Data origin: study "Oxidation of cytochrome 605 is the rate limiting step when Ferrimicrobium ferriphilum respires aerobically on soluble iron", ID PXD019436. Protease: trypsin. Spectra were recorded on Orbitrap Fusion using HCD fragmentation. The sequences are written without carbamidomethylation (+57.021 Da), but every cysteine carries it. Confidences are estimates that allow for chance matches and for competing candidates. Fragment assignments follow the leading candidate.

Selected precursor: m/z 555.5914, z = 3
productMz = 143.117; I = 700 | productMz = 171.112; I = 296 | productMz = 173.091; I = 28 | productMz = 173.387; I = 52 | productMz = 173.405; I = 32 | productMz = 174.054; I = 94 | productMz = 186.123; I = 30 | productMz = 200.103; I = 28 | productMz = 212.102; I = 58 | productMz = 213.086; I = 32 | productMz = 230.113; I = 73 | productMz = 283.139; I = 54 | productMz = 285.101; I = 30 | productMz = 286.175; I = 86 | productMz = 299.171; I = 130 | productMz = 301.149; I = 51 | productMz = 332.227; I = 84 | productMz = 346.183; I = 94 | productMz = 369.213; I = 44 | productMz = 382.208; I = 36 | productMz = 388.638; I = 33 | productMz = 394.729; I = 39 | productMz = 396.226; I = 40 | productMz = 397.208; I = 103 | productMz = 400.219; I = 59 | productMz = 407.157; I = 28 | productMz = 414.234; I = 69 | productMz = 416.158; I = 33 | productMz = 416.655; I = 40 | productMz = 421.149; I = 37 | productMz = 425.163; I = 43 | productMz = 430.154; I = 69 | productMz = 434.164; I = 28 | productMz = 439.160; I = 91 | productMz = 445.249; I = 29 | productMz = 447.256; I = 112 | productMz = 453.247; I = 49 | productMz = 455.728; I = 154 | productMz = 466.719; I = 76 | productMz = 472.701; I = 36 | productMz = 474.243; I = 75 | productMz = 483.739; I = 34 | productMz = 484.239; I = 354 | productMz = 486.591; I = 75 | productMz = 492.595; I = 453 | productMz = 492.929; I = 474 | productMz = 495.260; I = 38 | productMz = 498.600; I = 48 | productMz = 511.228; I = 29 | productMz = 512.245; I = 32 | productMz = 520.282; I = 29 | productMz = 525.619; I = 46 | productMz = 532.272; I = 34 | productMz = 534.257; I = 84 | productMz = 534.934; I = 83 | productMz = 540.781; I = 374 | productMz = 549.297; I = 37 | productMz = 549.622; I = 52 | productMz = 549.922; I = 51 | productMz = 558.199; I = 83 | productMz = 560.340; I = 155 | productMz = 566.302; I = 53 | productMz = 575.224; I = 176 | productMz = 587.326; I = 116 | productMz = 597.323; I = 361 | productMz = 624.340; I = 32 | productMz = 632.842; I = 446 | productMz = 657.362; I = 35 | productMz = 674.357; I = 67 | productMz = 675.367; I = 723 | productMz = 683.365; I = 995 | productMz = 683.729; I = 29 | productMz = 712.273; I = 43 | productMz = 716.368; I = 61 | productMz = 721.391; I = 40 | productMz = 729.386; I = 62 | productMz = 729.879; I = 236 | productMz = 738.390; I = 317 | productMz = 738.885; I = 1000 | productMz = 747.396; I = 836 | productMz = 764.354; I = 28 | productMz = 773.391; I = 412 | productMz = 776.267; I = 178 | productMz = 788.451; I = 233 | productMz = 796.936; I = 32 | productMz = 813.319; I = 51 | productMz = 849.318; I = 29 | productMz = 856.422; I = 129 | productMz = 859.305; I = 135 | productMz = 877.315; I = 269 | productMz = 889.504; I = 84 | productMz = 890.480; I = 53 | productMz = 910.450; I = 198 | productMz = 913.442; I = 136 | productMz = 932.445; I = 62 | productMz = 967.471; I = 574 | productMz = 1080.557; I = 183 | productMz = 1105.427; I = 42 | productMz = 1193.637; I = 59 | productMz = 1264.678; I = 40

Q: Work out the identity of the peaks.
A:
y3 +GKK	332.227
y4 +D	447.256
y5 +I	560.340
y6 +D	675.367
y7 +I	788.451
y7^2+	394.729
y8 +T	889.504
y8^2+	445.249
y13^2+	764.354
b2 +HM(+15.99)	285.101
b5 +GTD	558.199
b6 +W(+31.99)	776.267
b6^2+	388.638
b7 +T	877.315
b7^2+	439.160
b9 +ID	1105.427
y6-H2O	657.362
b4-H2O	425.163
b4-H2O^2+	213.086
b6-CH4SO	712.273
b7-CH4SO	813.319
b7-H2O	859.305
b7-H2O^2+	430.154
a7	849.318
precursor-CH4SO^3+	534.257

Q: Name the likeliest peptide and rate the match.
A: HM(+15.99)GTDW(+31.99)TIDIDGKK
Chance of being right: 90%
Other contenders: none in contention

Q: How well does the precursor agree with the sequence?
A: Theoretical m/z 555.5910; mass error +0.7 ppm.